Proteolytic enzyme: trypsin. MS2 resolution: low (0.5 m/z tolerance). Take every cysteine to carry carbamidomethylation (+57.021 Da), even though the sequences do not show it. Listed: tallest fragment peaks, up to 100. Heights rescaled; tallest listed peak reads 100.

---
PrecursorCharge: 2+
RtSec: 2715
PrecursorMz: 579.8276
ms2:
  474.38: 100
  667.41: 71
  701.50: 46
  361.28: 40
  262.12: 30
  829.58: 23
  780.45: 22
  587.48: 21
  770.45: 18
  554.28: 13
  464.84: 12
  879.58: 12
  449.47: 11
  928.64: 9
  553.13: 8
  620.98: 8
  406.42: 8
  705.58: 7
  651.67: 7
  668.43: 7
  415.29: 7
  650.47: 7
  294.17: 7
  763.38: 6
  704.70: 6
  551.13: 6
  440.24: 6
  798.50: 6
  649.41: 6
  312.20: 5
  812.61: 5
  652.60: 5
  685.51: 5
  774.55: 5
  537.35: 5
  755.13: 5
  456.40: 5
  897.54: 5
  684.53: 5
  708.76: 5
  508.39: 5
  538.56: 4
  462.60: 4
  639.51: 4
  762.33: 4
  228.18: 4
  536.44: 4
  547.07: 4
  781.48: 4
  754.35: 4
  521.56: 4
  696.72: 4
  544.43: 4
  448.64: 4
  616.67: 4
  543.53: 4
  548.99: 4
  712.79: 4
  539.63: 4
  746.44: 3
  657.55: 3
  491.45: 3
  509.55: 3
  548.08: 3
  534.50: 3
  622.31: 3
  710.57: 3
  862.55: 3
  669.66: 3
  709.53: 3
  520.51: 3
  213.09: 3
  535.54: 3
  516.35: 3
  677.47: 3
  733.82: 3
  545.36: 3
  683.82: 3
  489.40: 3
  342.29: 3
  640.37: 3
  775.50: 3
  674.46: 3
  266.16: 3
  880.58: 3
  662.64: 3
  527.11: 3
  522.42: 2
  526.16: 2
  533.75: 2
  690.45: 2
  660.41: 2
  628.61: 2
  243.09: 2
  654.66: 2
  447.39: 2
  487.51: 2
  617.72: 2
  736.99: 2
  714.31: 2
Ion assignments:
| m/z | ion |
|---|---|
| 262.12 | y2 +SR |
| 361.28 | y3 +V |
| 474.38 | y4 +L |
| 587.48 | y5 +I |
| 701.50 | y6 +N |
| 829.58 | y7 +Q |
| 928.64 | y8 +V |
| 464.84 | y8²⁺ |
| 685.51 | b6 |
| 798.50 | b7 +L |
| 897.54 | b8 +V |
| 312.20 | b3-H2O |
| 440.24 | b4-H2O |
| 554.28 | b5-H2O |
| 667.41 | b6-H2O |
| 780.45 | b7-H2O |
| 879.58 | b8-H2O |
| 770.45 | a7 |
Top candidate: ETVQNILVSR - 0.99
Modified residues: none
Mass error: +0.2 ppm
Intensity explained: 57%
Bond coverage: 7 of 9
Neutral mass: 1157.641 Da